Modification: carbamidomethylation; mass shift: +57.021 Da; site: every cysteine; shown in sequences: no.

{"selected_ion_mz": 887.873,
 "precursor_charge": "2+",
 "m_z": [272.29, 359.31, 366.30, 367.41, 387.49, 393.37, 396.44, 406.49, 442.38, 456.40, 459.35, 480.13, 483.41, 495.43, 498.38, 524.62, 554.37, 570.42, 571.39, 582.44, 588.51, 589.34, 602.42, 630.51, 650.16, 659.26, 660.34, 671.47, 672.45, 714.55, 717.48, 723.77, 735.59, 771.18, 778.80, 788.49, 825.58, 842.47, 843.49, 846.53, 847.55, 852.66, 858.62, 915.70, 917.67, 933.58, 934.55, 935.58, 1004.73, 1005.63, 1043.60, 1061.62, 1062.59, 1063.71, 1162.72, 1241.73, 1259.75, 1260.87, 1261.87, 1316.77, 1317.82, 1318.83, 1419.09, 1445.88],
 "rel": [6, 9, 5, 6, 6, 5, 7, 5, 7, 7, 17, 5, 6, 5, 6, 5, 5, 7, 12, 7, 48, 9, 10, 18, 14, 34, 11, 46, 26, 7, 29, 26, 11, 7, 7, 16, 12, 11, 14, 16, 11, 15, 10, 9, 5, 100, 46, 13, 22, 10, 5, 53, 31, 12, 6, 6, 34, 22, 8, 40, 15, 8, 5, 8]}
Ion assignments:
mz,ion
272.29,y2
359.31,y3
602.42,y5
717.48,y6
846.53,y7
933.58,y8
1004.73,y9
1061.62,y10
1162.72,y11
1259.75,y12
630.51,y12^2
1316.77,y13
659.26,y13^2
1445.88,y14
723.77,y14^2
459.35,b4
714.55,b7
842.47,b9
456.40,y4-H2O
1043.60,y10-H2O
1241.73,y12-H2O
650.16,y13-H2O^2
498.38,b5-H2O
847.55,y7 M+1
934.55,y8 M+1
1005.63,y9 M+1
1062.59,y10 M+1
1260.87,y12 M+1
1317.82,y13 M+1
Putative peptide: EAEEGPTGASES[Formyl]QDSPR [likely, 80%]; EAEEGPTGASESQDS[Formyl]PR [unlikely, 5%]
The peaks do not settle the modification site.
Protein: SH3 and PX domain-containing protein 2A (SH3PXD2A, Q5TCZ1)

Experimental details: Biological source: Homo sapiens. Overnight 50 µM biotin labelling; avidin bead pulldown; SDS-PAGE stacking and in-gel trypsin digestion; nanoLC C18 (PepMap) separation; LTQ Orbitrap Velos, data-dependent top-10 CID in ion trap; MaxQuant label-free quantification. Cleaved with trypsin. Instrument: LTQ Orbitrap Velos. Fragment tolerance: 0.5 m/z.